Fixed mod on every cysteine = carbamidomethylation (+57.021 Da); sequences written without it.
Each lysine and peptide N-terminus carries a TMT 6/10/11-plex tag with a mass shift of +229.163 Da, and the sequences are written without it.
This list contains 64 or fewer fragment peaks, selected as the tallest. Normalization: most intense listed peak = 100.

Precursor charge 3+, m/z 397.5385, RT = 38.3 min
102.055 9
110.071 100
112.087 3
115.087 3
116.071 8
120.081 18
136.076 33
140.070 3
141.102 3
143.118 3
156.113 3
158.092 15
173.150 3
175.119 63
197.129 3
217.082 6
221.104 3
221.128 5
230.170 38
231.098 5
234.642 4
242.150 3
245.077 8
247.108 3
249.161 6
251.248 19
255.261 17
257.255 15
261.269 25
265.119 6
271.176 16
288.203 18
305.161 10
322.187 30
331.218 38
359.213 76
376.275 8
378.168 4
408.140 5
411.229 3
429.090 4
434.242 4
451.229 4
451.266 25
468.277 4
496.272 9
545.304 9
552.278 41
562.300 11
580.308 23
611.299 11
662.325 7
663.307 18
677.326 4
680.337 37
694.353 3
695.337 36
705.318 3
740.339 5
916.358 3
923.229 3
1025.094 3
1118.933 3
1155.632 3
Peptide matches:
* EHDEYLR: 0.99
Calculated monoisotopic mass: 1189.5930 Da; Precursor mass error: +0.5 ppm; Species: Mytilus galloprovincialis; Precursor neutral mass: 1189.594 Da; Order not fixed by the main ion series: none
Peak labels:
y1 175.119
y2 288.203
y3 451.266
y4 580.308
y5 695.337
b1 359.213
b2 496.272
b3 611.299
b4 740.339
y1-NH3 158.092
y2-NH3 271.176
y3-NH3 434.242
y4-H2O 562.300
y5-H2O 677.326
a1 331.218
a2 468.277
int. DE-CO 217.082
int. DE 245.077
int. DEY 408.140
E immonium 102.055
H immonium 110.071
R-NH3 immonium 112.087
Y immonium 136.076
whole tag 230.170

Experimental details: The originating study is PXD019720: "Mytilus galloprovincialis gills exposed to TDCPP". Sampled organism(s): Mytilus galloprovincialis. The sample: run type: fraction series; material: gills; mixed conditions: control, solvent control (acetone) and TDCPP 10 µg/L at 7 and 28 days; extract: high pH reversed-phase peptide fraction; fraction: fraction 1. The proteins were cleaved with trypsin. Instrument: LTQ Orbitrap Elite.